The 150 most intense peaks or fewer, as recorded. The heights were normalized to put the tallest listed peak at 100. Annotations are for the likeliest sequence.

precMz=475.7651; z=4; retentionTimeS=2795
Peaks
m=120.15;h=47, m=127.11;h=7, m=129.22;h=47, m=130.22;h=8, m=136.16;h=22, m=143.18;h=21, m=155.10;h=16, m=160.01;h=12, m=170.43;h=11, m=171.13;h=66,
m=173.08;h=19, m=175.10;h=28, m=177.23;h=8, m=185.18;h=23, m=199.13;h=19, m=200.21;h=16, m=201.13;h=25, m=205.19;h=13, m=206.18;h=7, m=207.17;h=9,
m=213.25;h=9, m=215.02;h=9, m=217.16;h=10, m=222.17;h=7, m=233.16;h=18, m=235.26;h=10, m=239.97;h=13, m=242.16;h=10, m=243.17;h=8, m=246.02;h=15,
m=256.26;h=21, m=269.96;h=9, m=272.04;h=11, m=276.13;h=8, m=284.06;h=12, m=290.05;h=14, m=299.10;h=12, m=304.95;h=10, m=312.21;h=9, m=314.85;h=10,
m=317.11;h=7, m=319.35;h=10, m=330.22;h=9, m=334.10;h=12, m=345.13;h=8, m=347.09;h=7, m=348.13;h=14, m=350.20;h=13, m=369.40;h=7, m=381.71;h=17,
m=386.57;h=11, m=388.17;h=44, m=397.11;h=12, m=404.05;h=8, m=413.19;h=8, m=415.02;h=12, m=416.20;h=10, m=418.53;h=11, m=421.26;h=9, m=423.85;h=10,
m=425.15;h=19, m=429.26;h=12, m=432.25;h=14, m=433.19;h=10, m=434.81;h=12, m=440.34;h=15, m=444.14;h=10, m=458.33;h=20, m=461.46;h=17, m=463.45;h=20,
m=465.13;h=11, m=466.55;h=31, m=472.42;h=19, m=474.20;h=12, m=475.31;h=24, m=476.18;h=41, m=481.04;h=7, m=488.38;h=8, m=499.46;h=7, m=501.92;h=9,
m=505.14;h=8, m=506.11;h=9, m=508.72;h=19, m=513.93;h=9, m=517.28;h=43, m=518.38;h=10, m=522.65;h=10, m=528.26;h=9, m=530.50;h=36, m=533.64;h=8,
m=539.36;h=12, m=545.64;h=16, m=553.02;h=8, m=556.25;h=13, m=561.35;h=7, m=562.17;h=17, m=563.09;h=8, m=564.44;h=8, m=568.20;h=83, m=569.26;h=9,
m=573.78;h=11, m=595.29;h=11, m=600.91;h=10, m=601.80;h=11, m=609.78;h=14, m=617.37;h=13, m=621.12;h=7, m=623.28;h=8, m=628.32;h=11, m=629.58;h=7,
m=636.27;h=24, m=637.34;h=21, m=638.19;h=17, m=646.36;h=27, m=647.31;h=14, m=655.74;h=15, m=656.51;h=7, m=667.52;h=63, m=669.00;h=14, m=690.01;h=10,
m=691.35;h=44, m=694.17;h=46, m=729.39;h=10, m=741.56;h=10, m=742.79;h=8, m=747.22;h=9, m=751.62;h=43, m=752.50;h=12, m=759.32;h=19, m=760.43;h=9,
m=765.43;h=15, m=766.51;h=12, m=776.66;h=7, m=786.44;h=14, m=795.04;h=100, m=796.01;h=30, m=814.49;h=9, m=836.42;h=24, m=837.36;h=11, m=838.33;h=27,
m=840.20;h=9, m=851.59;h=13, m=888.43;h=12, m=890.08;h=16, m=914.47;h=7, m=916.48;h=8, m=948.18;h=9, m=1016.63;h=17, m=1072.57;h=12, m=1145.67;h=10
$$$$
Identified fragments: y1 +R = 175.10; y2 +A = 246.02; y3 +A = 317.11; y4 +A = 388.17; y5 +E = 517.28; y6 +E = 646.36; y7 +L = 759.32; y8 +E = 888.43; y9 +K = 1016.63; y9 2+ = 508.72; y10 +E = 1145.67; y12 2+ +LK = 694.17; y13 2+ +D = 751.62; y14 2+ +S = 795.04; y14 3+ = 530.50; y15 2+ +L = 851.59; y15 3+ = 568.20; b2 +VV = 199.13; b3 +L = 312.21; b13 3+ = 505.14; a2 = 171.13; y5 isotope = 518.38; y6 isotope = 647.31; y7 isotope = 760.43
First choice: VVLSDLKEKELEEAAAR
ID confidence: 99%
Modified residues: none | Calculated mass: 1899.0313 Da | Precursor mass error: -0.0 ppm | Backbone bonds with an ion: 14 of 16 | Observed mass: 1899.031 Da | Stretches of unproven order: L6-K7

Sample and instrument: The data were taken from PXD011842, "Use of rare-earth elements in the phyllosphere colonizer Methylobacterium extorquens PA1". The biological material was derived from Methylorubrum extorquens PA1. Sample details: strain: PA1; material: bacterial cells. The protein sample was treated with trypsin for digestion. These are HCD spectra acquired on Orbitrap Fusion. The fragment scans are low resolution (about ±0.5 m/z).